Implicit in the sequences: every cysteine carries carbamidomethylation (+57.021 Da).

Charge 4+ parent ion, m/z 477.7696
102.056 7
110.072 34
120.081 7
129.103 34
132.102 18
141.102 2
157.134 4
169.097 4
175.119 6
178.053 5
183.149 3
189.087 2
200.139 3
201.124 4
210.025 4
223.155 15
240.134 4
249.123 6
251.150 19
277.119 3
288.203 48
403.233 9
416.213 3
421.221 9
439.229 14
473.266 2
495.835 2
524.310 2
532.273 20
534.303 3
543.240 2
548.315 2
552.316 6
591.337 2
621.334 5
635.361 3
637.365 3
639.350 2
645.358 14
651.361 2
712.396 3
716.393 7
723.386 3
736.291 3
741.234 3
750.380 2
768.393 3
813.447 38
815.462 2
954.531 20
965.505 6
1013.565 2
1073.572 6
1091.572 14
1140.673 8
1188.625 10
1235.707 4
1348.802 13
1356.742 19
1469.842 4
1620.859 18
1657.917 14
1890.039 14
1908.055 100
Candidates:
1) HLSTLSEKAKPALEDLR [firm]
Intensity explained: 72%; Cleavages seen: 12 of 16; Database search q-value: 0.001; Protein: Apolipoprotein A-I (APOA1, P02647); Order taken from the database: H1-L2, S3-T4, K8-K10
Peak assignments: 175.119 (y1 +R), 288.203 (y2 +L), 403.233 (y3 +D), 532.273 (y4 +E), 645.358 (y5 +L), 716.393 (y6 +A), 813.447 (y7 +P), 1140.673 (y10 +KAK), 635.361 (y11++ +E), 1356.742 (y12 +S), 1469.842 (y13 +L), 1657.917 (y15 +ST), 251.150 (b2 +HL), 439.229 (b4 +ST), 552.316 (b5 +L), 639.350 (b6 +S), 768.393 (b7 +E), 548.315 (b10++ +KAK), 1620.859 (b15), 421.221 (b4-H2O), 534.303 (b5-H2O), 621.334 (b6-H2O), 750.380 (b7-H2O), 223.155 (a2), 473.266 (parent-H2O++++), 954.531 (parent++), 1908.055 (parent), 141.102 (int. PA-CO), 169.097 (int. PA), 189.087 (int. ST), 200.139 (int. KA), 201.124 (int. LS), 416.213 (int. SEKA), 102.056 (E immonium), 110.072 (H immonium)

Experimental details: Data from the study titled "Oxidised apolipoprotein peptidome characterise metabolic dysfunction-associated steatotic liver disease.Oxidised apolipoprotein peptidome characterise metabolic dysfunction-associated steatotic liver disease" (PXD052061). This one is from Homo sapiens. Take into account that no protease digestion was applied to these peptides. The instrument used was Q Exactive.